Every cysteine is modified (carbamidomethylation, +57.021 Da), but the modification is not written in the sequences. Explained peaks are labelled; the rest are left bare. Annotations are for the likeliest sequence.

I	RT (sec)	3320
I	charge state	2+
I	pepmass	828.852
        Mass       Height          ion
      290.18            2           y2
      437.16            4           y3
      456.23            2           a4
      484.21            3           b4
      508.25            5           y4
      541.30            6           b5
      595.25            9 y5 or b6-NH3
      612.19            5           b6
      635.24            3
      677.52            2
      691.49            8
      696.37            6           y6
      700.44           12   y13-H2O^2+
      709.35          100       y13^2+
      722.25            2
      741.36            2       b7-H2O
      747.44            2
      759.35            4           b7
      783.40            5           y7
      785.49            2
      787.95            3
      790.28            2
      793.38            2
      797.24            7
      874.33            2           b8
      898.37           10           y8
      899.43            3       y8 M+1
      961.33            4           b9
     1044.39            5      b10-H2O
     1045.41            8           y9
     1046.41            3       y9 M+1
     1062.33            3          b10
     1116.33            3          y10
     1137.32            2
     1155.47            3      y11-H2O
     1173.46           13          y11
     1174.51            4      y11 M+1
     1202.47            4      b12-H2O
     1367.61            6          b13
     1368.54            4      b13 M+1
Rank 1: (pyro)-QQPFGAM(ox)DSTSAFDR (high)
PTMs: cyclisation to pyroglutamate on the N-terminus and oxidation on M7
Monoisotopic mass: 1655.6886 Da
Intensity explained: 87%
Cleavages seen: 11 of 14
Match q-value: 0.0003
Neutral mass: 1655.689 Da

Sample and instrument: The material is from Trypanosoma cruzi Dm28c. The sample: strain: Dm28c; treatment: pull-down bait TcSub2. The proteins underwent trypsin digestion. Instrument of acquisition: LTQ Orbitrap XL ETD. Fragment masses are of low resolution, good to about 0.5 m/z.